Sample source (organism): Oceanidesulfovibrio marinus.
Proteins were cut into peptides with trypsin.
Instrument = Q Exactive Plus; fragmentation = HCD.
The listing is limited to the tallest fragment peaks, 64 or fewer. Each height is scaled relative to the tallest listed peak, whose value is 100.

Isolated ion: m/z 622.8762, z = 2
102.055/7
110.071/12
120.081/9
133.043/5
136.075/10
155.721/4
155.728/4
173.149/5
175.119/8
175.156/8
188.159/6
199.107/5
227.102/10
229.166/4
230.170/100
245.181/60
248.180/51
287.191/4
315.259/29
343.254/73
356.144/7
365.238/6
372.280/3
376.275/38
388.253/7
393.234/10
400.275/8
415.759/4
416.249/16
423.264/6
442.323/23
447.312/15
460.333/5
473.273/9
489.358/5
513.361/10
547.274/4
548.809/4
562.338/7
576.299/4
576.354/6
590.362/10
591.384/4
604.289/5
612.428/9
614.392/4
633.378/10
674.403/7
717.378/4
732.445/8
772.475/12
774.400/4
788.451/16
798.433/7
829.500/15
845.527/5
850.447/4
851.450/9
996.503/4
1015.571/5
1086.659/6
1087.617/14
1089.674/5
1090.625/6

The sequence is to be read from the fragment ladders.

Taking the precursor at m/z 622.8762 with its charge of 2+, we get a neutral mass of 1243.738 Da.

The y series goes from the C-terminus, and its starting value is water plus a proton (19.018):
y1 376.275: +357.257 = K(+229.16)
y2 447.312: +71.037 = A
y3 576.354: +129.042 = E
y5 772.475: +196.121 = a gap that may be P + V (this step gives no order)
y6 829.500: +57.025 = G
Going from the last y ion to the whole peptide (MH+): 415.25 = W with the terminal +229.16

With a proton (1.007) as the starting point, the b ladder from the N-terminus reads:
b1 416.249: +415.242 = W with the terminal +229.16
b2 473.273: +57.024 = G
b? 798.433: +325.160 = a gap that this step does not resolve
Delta (MH+ - H2O - last b): 428.30 = a gap that may be A + K(+229.16) (this step gives no order)

Combined: [+229.1629]-WG<196.121>EAK[+229.1629]. These steps give only the mass of each gap.

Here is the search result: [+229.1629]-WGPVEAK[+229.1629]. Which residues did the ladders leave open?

PV accounts for the 196.121 gap (calc. 196.121).
The peptide's calculated mass is 1243.733 Da.

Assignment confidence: 99%
Annotation: 230.170 is intact tag; 376.275 is y1; 416.249 is b1; 447.312 is y2; 829.500 is y6; 772.475 is y5; 473.273 is b2; 798.433 is b5; 388.253 is a1; 102.055 is E immonium; 576.354 is y3